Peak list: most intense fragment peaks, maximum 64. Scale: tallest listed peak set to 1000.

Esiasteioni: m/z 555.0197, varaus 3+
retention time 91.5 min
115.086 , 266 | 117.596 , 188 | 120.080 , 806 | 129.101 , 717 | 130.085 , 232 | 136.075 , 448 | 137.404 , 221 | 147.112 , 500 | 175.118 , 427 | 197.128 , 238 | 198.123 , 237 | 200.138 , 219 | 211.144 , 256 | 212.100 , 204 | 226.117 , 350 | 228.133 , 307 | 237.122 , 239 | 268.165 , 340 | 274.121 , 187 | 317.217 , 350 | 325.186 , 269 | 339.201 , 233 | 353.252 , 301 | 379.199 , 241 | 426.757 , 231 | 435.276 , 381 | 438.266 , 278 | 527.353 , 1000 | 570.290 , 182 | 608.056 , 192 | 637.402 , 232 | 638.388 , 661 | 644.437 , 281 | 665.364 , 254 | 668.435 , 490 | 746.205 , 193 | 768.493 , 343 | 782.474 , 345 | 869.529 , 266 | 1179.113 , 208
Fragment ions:
y1: 147.11
y3: 317.22
y5: 527.35
y7: 768.49
b6: 668.44
b7: 782.47
y1-H2O: 129.10
y1-NH3: 130.09
y6-NH3: 638.39
int PLG: 268.17
int LQP: 339.20
Ranked matches:
#1 KIEAIINLLQPLGIK [high, 90%]
Calculated mass: 1662.0444 Da; Mass error: -4.3 ppm; Intensity explained: 39%; Bond coverage: 6 of 14; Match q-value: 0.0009; Source protein: Acetolactate synthase small subunit (ilvH, A0A0K2G8V2); Taxon: Nitrospira moscoviensis; Observed mass: 1662.037 Da

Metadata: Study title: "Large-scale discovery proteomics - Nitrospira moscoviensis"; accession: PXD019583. The biological material was derived from Nitrospira moscoviensis. Soluble proteins: bead/sonication lysis, TCA precipitation, urea, DTT/IAM, trypsin, high pH RP fractionation (8 fractions). Membranes: French press, ultracentrifugation, DDM solubilisation, LysC/trypsin/chymotrypsin digests, Oasis HLB. Nano-LC DDA on Q Exactive Plus, duplicate injections. Recorded for this sample: run type: fraction series; strain: M-1; genome: NZ_CP011801.1; material: cells; medium: NOB mineral salts medium with nitrite; setting: membrane bioreactor, steady state; extract: soluble protein fraction, high pH reversed-phase fractionated; fraction: high pH fraction 8. The digesting enzyme was trypsin.